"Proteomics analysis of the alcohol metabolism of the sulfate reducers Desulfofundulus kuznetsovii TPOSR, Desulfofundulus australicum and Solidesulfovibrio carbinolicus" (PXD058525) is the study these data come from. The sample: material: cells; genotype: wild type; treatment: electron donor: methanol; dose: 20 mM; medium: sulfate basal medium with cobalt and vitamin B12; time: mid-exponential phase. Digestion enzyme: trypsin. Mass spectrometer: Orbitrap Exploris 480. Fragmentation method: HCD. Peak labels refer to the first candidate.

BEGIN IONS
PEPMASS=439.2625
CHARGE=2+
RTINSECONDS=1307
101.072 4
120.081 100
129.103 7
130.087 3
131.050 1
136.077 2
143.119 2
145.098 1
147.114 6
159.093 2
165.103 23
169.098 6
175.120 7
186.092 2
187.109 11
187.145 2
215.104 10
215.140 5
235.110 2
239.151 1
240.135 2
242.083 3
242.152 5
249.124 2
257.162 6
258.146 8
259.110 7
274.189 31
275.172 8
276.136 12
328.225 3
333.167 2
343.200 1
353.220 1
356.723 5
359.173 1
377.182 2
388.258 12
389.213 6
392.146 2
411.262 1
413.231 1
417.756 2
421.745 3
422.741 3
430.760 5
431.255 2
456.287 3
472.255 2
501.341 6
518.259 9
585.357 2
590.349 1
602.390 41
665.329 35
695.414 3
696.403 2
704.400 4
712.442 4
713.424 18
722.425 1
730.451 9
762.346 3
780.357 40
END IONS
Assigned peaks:
147.114  y1 +K
275.172  y2 +Q
388.258  y3 +L
501.341  y4 +L
602.390  y5 +T
730.451  y6 +Q
276.136  b2 +FQ
377.182  b3 +T
129.103  y1-H2O
130.087  y1-NH3
257.162  y2-H2O
258.146  y2-NH3
712.442  y6-H2O
713.424  y6-NH3
356.723  y6-H2O 2+
259.110  b2-NH3
359.173  b3-H2O
472.255  b4-H2O
187.145  internal TL-CO
215.140  internal TL
242.152  internal LQ
328.225  internal TLL
343.200  internal QTL
456.287  internal QTLL
101.072  Imm-Q
120.081  Imm-F
Sequence: FQTLLQK
Conf.: near certain
Other possibilities: none close
Mods: none
Formula: C41H68N10O11
Calculated monoisotopic mass: 876.5069 Da
Explained intensity: 54%
Backbone bonds with an ion: 6 of 6
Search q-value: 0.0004
Protein match: Carbamoyl phosphate synthase large chain (carB, A0A4P6HKI8)
Observed mass: 876.510 Da
Residues whose order the peaks leave open: none